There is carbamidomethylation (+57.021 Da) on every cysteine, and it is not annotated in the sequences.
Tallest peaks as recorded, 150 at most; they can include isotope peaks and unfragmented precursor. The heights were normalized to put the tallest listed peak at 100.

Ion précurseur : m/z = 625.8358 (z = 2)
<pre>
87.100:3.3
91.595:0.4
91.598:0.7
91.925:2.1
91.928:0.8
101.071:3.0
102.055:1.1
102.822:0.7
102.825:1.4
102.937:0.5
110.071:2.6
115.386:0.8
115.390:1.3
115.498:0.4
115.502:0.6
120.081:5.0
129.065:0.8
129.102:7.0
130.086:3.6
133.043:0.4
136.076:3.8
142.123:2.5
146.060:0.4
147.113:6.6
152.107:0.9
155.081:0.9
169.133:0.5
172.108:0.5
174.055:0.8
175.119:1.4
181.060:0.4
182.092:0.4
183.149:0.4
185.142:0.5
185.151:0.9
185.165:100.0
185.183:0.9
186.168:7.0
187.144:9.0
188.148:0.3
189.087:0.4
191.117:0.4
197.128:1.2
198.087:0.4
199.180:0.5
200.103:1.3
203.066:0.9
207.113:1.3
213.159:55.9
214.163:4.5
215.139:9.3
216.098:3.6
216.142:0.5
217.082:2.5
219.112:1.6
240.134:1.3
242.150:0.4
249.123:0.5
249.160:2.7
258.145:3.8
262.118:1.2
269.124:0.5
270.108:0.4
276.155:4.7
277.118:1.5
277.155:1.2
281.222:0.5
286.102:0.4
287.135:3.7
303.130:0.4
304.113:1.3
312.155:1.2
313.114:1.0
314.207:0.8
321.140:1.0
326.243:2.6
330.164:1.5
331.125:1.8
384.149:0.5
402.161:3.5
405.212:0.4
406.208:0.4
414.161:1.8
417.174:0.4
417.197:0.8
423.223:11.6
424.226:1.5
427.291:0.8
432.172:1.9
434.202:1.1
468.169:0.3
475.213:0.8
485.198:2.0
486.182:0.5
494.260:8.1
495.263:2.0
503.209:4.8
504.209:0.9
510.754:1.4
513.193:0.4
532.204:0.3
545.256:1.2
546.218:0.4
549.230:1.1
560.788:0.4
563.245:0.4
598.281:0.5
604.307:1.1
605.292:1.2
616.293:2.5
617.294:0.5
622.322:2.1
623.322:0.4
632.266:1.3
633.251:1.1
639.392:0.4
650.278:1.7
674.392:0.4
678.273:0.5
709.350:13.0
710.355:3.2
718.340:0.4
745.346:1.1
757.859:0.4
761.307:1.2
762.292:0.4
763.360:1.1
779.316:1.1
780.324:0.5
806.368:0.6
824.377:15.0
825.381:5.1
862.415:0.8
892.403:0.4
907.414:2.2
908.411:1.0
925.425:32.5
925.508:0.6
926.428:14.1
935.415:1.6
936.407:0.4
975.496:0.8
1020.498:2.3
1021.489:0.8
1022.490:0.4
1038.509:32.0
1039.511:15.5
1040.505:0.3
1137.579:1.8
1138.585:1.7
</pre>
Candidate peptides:
1) LVITDSQAFEK (0.99)
Mods: none
Calculated mass: 1249.6554 Da
Precursor error: +1.3 ppm
Cleavages seen: 10 of 10
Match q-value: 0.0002
Protein: Small GTP-binding protein (Cthe_0042, A3DBF4)
Neutral mass: 1249.657 Da
Order not shown by the fragments: none
Interpreted peaks:
mz,ion
101.071,imm. Q
102.055,imm. E
120.081,imm. F
129.102,y1-H2O+
130.086,y1-NH3+
147.113,y1+
172.108,int(QA-CO)
185.165,a2+
186.168,a2+ isotope
187.144,int(IT-CO)
188.148,int(IT-CO) isotope
189.087,int(TD-CO)
191.117,int(AF-CO)
197.128,int(IT-H2O)
198.087,int(SQ-H2O)
200.103,int(QA)
203.066,int(DS)
213.159,b2+
214.163,b2+ isotope
215.139,int(IT)
216.098,int(SQ)
216.142,int(IT) isotope
217.082,int(TD)
219.112,int(AF)
249.123,int(FE-CO)
258.145,y2-H2O+
269.124,int(SQA-H2O)
276.155,y2+
277.118,int(FE)
277.155,y2+ isotope
286.102,int(TDS-H2O)
287.135,int(SQA)
304.113,int(TDS)
312.155,int(ITD-H2O)
313.114,int(DSQ-H2O)
314.207,int(VIT)
326.243,b3+
330.164,int(ITD)
331.125,int(DSQ)
402.161,int(DSQA)
405.212,y3-H2O+
417.197,int(ITDS)
423.223,y3+
424.226,y3+ isotope
427.291,b4+
432.172,int(TDSQ)
434.202,int(SQAF)
494.260,y4+
495.263,y4+ isotope
510.754,y9-H2O++
604.307,y5-H2O+
605.292,y5-NH3+
622.322,y5+
623.322,y5+ isotope
709.350,y6+
710.355,y6+ isotope
806.368,y7-H2O+
824.377,y7+
825.381,y7+ isotope
907.414,y8-H2O+
908.411,y8-H2O+ isotope
925.425,y8+
926.428,y8+ isotope
1020.498,y9-H2O+
1021.489,y9-NH3+
1022.490,y9-NH3+ isotope
1038.509,y9+
1039.511,y9+ isotope
1137.579,y10+
1138.585,y10+ isotope

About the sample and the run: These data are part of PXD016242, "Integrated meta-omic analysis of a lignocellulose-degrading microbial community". Sample conditions: organism: SEM1b microbial consortium (Ruminiclostridium thermocellum, Coprothermobacter proteolyticus, Methanothermobacter thermautotrophicus and others); material: cells from culture; medium: spruce cellulose medium; time: 13 h. The sample was digested using trypsin. Fragment spectra were generated by HCD and measured on Q Exactive.